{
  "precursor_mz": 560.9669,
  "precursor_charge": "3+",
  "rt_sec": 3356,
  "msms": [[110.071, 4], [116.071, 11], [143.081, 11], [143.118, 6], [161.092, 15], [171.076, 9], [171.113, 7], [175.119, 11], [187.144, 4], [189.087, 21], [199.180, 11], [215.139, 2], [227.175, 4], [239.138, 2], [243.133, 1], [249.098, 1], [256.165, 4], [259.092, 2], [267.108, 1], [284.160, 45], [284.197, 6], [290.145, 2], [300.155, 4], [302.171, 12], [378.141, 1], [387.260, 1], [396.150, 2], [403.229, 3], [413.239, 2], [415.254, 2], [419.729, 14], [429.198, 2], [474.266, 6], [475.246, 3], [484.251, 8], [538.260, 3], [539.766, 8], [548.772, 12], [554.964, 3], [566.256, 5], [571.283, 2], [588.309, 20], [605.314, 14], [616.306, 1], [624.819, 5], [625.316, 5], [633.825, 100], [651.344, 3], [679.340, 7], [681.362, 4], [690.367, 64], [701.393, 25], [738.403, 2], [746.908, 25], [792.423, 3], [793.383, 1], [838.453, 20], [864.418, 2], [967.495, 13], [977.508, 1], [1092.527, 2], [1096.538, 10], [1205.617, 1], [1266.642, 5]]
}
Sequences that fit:
- STLLGLEEHLNALDR (0.99)
Matched intensity: 91% | Backbone bonds with an ion: 13 of 14 | Stretches of unproven order: S1-T2
Peak identities:
mz,ion
110.071,immonium H
143.118,LG-CO internal
161.092,a_2
171.076,b_2-H2O
171.113,LG internal
175.119,y_1
187.144,TL-CO internal
189.087,b_2
199.180,LL-CO internal
215.139,TL internal
227.175,LL internal
243.133,LE internal
249.098,EH-H2O internal
259.092,EE internal
267.108,EH internal
284.160,b_3-H2O
284.197,LLG internal
290.145,y_2
300.155,GLE internal
302.171,b_3
378.141,EEH-H2O internal
387.260,a_4
396.150,EEH internal
403.229,y_3
413.239,LGLE internal
415.254,b_4
419.729,y_7(2+)
429.198,GLEE internal
474.266,y_4
475.246,y_8-H2O(2+)
484.251,y_8(2+)
539.766,y_9-H2O(2+)
548.772,y_9(2+)
554.964,parent-H2O(3+)
571.283,y_5-NH3
588.309,y_5
605.314,y_10(2+)
624.819,y_11-H2O(2+)
625.316,y_11-NH3(2+)
633.825,y_11(2+)
681.362,y_12-H2O(2+)
690.367,y_12(2+)
701.393,y_6
738.403,y_13-NH3(2+)
746.908,y_13(2+)
838.453,y_7
967.495,y_8
1096.538,y_9
1266.642,y_11

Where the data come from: Source organism: Homo sapiens. Fragmentation mode: HCD.